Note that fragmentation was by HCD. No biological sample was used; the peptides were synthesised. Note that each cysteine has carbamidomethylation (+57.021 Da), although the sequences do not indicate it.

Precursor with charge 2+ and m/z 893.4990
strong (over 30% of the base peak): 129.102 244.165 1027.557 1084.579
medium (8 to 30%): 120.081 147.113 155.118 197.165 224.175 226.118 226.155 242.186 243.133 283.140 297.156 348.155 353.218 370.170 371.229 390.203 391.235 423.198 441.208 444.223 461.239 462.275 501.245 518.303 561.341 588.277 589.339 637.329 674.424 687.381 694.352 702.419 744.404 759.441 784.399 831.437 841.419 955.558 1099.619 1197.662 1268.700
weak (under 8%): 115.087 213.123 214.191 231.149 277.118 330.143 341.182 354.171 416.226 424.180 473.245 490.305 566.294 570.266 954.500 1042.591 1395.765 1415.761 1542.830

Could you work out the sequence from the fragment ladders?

Precursor: m/z 893.4990; charge: 2+; neutral mass: 1784.983 Da.

From a start of water plus a proton (19.018), the y ions read from the C-terminal end:
y1 147.113: +128.095 = K
y2 244.165: +97.052 = P
y3 391.235: +147.070 = F
y4 462.275: +71.040 = A
y6 687.381: +225.106 = a gap that could be P + Q
y7 744.404: +57.023 = G
y8 831.437: +87.033 = S
y10 1027.557: +196.120 = a gap that could be P + V
y11 1084.579: +57.022 = G
y12 1197.662: +113.083 = L/I
y13 1268.700: +71.038 = A
y14 1415.761: +147.061 = F
The last y ion falls 370.23 short of MH+, which corresponds to residues left unassigned

Take a proton (1.007) as the start and read the b series from the N-terminus:
b2 242.186: +241.179 = a gap that could be K + L/I
b3 371.229: +129.043 = E
b4 518.303: +147.074 = F
b5 589.339: +71.036 = A
b6 702.419: +113.080 = L/I
b7 759.441: +57.022 = G
b9 955.558: +196.117 = a gap that could be P + V
b10 1042.591: +87.033 = S
b11 1099.619: +57.028 = G
b 1395.765: +296.146 = residues left unassigned
b 1542.830: +147.065 = F
The whole peptide (MH+ - H2O) lies 225.15 above the last b ion, matching a gap that could be K + P

Combined: [241.179]EFALG[196.117]SG[225.106]AFPK. These steps give only the mass of each gap. L stands for leucine or isoleucine, which have the same mass.

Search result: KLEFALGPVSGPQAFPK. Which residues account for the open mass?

Gap 241.179 -> KL (241.179)
Gap 196.117 -> PV (196.121)
Gap 225.106 -> PQ (225.111)
Peptide mass: 1784.983 Da (calculated).

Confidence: confident, 99%
What each peak is: Imm-F = 120.081, y1-18 = 129.102, y1 = 147.113, a2 = 214.191, b2-18 = 224.175, int. PQ = 226.118, y2-18 = 226.155, b2 = 242.186, int. LE = 243.133, y2 = 244.165, int. EF = 277.118, int. GPQ = 283.140, int. PQA = 297.156, int. EFA-18 = 330.143, int. GPVS = 341.182, int. EFA = 348.155, b3-18 = 353.218, int. SGPQ = 370.170, b3 = 371.229, int. LEF = 390.203, y3 = 391.235, y8^2+ = 416.226, int. PQAF = 444.223, int. LEFA = 461.239, y4 = 462.275, a4 = 490.305, b4 = 518.303, a5 = 561.341, int. PVSGPQ = 566.294, b5 = 589.339, a6 = 674.424, y6 = 687.381, b6 = 702.419, y7 = 744.404, b7 = 759.441, y8 = 831.437, b9 = 955.558, y10 = 1027.557, b10 = 1042.591, y11 = 1084.579, b11 = 1099.619, y12 = 1197.662, y13 = 1268.700, b14 = 1395.765, y14 = 1415.761, b15 = 1542.830